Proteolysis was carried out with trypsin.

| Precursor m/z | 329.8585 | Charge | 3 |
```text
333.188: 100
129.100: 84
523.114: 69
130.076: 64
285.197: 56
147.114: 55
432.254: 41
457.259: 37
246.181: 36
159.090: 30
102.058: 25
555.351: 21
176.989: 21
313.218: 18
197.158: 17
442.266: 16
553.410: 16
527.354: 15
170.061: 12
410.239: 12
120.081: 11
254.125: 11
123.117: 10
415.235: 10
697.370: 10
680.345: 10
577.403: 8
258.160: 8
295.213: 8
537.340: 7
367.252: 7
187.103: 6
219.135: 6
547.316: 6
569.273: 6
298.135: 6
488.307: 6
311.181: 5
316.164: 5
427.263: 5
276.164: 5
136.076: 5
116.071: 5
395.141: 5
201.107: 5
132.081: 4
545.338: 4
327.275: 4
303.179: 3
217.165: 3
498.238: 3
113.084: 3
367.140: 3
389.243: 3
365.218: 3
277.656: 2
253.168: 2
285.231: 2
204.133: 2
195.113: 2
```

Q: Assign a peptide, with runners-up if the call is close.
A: KAINEWVK
Reliability: strong, 95%

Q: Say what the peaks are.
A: 129.100 is y1-H2O; 147.114 is y1; 159.090 is immonium W; 246.181 is y2; 285.231 is a3; 295.213 is b3-H2O; 313.218 is b3; 410.239 is b4-NH3; 415.235 is y3-NH3; 427.263 is b4; 432.254 is y3